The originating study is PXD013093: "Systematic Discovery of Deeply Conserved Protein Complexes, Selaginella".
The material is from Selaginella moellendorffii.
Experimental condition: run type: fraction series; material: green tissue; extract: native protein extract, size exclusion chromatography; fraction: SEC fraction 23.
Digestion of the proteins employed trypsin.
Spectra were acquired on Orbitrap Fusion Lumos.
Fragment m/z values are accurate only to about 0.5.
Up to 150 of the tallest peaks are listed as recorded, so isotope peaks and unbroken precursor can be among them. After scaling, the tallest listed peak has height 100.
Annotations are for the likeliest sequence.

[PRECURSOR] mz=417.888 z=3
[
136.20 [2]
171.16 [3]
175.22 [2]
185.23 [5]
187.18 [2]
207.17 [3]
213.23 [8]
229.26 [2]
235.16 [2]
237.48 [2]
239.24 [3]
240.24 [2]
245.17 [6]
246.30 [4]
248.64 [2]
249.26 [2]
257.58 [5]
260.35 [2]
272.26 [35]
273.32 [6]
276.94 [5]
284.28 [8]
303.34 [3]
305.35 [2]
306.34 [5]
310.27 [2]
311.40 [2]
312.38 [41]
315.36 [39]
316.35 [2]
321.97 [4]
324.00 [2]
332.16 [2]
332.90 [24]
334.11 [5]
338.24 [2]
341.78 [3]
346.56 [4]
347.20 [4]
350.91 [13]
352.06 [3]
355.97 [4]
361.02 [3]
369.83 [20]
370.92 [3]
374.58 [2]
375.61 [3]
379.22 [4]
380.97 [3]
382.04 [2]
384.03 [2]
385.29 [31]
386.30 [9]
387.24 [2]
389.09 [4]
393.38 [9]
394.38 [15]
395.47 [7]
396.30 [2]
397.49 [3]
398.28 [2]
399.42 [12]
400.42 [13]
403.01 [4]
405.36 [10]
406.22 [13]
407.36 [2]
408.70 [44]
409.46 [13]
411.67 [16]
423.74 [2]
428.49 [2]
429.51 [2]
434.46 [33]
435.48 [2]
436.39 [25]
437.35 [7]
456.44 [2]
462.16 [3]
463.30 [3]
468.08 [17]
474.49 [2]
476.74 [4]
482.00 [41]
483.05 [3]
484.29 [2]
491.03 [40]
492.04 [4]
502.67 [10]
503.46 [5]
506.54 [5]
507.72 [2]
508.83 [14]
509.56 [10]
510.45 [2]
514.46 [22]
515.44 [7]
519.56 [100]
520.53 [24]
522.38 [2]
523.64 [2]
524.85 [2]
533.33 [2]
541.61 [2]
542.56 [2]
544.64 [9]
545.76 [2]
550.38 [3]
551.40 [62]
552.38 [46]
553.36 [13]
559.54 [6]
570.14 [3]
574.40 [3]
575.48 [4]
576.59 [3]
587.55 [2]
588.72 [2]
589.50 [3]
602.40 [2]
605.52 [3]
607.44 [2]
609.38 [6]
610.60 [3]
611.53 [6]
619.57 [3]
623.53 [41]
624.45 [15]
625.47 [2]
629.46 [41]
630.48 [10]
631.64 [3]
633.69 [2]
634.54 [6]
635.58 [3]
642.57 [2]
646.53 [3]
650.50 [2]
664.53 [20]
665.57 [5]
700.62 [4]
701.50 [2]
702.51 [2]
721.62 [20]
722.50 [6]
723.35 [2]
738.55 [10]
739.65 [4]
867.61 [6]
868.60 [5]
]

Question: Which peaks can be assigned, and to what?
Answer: y2 272.26, y3 385.29, y4 514.46, y5 629.46, y5²⁺ 315.36, y6²⁺ 350.91, b3 405.36, b5 623.53, b5²⁺ 312.38, b6 738.55, b6²⁺ 369.83, b7²⁺ 434.46, b8²⁺ 491.03, b8-H2O²⁺ 482.00, y3 13C 386.30, y4 13C 515.44, b5 13C 624.45, y5 13C 630.48, b6 13C 739.65

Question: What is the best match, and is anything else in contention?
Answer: RTFFADELPR
P(correct): 99%

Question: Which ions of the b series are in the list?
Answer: b3, b5, b6, b7 and b8.

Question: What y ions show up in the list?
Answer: y2, y3, y4, y5 and y6.